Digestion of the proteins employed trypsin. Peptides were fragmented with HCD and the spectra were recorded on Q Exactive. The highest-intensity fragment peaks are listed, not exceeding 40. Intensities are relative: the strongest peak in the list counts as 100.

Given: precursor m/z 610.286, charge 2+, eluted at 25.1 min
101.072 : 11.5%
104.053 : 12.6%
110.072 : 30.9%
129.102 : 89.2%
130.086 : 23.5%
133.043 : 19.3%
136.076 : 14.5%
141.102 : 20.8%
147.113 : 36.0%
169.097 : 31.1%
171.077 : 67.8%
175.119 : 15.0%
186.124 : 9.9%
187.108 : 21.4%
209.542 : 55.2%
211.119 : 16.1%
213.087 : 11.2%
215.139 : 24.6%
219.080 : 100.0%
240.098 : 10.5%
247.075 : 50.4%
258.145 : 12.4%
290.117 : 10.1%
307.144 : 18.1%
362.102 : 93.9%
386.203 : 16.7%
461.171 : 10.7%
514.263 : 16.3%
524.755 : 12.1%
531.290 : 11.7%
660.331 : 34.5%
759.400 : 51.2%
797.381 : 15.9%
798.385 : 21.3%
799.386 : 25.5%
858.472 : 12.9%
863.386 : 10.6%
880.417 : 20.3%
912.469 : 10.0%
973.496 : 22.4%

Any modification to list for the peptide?
None to report.

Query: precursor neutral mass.
The calculation (m/z − 1.00728) × 2 returns 1218.557 Da.

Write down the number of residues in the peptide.
Its length is 10 residues.

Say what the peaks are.
mz,ion
147.113,y1 +K
531.290,y4 +QQQ
660.331,y5 +E
759.400,y6 +V
858.472,y7 +V
973.496,y8 +D
247.075,b2 +DM
362.102,b3 +D
461.171,b4 +V
129.102,y1-H2O
130.086,y1-NH3
258.145,y2-NH3
386.203,y3-NH3
514.263,y4-NH3
219.080,a2
101.072,Imm-Q
104.053,Imm-M

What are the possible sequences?
DMDVVEQQQK
Confidence in the match: 99%